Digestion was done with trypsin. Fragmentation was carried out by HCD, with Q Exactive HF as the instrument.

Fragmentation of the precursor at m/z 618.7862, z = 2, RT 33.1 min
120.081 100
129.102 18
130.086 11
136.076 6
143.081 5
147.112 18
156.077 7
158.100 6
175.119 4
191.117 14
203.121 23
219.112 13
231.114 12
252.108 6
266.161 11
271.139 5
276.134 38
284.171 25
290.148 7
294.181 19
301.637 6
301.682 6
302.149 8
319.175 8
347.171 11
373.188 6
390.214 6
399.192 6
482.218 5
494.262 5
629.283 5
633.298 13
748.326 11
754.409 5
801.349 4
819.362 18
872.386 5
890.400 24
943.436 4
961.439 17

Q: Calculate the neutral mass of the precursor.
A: It comes to 1235.558 Da, via (m/z − 1.00728) × 2.

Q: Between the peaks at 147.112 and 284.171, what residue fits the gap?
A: Gap of 137.059 observed, consistent with residue mass 137.059 for histidine (H).

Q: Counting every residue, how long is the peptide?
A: Residues: 12.

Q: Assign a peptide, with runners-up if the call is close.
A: GAFAAADSFDHK 0.99

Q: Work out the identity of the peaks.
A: immonium F 120.081, b3 276.134, y2 284.171, y8 890.400, y1 147.112, y1-H2O 129.102, y7 819.362, y9 961.439, int AF-CO 191.117, int AF 219.112, y5 633.298, y1-NH3 130.086, y2-H2O 266.161, b4 347.171, y6 748.326, a4 319.175, int AFA 290.148, y8-H2O 872.386, int AA 143.081, y7-H2O 801.349

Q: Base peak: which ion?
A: The peak at m/z 120.081 is the ion immonium F, which here means the immonium ion of phenylalanine.